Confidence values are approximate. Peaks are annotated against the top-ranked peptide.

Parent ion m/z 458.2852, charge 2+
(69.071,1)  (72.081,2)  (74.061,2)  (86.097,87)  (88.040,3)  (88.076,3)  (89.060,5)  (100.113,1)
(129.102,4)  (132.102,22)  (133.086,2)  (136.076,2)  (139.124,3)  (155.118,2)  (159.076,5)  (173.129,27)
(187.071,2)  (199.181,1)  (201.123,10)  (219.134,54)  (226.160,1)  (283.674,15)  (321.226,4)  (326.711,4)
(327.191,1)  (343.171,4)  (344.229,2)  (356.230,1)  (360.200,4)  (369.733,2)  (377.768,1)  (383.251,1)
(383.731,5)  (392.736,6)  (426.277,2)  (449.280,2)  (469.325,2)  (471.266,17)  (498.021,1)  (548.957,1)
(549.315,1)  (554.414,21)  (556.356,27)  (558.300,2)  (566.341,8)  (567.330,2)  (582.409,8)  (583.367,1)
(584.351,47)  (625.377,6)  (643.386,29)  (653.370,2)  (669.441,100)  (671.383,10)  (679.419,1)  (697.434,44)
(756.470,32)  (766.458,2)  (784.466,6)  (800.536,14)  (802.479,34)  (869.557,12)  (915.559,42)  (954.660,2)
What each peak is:
132.102 y(1)
219.134 y(2)
800.536 y(7)
187.071 b(2)
343.171 b(3)
471.266 b(4)
584.351 b(5)
697.434 b(6)
784.466 b(7)
392.736 b(7) 2+
201.123 y(2)-H2O
566.341 b(5)-H2O
283.674 b(5)-H2O 2+
679.419 b(6)-H2O
766.458 b(7)-H2O
383.731 b(7)-H2O 2+
88.040 a(1)
159.076 a(2)
556.356 a(5)
669.441 a(6)
756.470 a(7)
449.280 precursor-H2O 2+
915.559 precursor
469.325 int(ARKL)
86.097 L/I immonium
ID: DARKLISI
Estimated confidence: 0.99
Other candidates: -
Modified residues: none
Intensity explained: 72%
From protein: TBC1 domain family member 2B (TBC1D2B, Q9UPU7)
Species: Homo sapiens
Measured neutral mass: 914.556 Da
Residues whose order the peaks leave open: none

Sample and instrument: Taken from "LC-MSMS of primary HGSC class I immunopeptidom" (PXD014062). Taxonomy: Homo sapiens. Sample details: material: ovarian tumor tissue; clinical group: high-grade serous ovarian carcinoma; extract: MHC class I immunoprecipitated peptides (W6/32). The peptides were analyzed without enzymatic digestion. Instrument = Q Exactive HF.